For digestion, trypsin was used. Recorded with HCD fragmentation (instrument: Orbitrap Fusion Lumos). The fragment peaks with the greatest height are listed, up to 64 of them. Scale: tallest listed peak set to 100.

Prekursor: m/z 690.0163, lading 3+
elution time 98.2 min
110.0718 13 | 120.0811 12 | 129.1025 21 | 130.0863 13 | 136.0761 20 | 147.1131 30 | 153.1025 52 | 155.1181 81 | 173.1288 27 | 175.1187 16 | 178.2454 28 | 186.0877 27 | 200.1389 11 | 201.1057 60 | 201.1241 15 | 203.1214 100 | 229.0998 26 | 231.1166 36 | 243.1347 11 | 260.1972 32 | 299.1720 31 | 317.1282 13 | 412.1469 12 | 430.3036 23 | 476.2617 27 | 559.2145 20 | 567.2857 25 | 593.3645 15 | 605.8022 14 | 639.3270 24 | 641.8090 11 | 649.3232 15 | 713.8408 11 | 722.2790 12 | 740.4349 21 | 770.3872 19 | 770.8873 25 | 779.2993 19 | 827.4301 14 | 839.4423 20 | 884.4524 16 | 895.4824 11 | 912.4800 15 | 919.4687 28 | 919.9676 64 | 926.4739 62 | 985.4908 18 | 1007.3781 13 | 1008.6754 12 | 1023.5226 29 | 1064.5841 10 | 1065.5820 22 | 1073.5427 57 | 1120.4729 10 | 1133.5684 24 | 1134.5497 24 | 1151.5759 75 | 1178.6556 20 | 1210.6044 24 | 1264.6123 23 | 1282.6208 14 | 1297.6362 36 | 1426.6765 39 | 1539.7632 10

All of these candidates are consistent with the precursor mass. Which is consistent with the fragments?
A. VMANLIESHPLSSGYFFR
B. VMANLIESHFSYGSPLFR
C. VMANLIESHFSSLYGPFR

The peptide is VMANLIESHFSSLYGPFR (C).

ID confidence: confident, 99%
Interpreted peaks: 175.1187 y1, 476.2617 y4, 639.3270 y5, 839.4423 y7, 926.4739 y8, 1073.5427 y9, 1210.6044 y10, 605.8022 y10²⁺, 1297.6362 y11, 649.3232 y11²⁺, 1426.6765 y12, 713.8408 y12²⁺, 1539.7632 y13, 770.3872 y13²⁺, 919.4687 y16²⁺, 231.1166 b2, 203.1214 a2, 299.1720 int. ANL, 317.1282 int. MAN, 110.0718 imm. H, 120.0811 imm. F, 136.0761 imm. Y, 770.8873 y13²⁺ 13C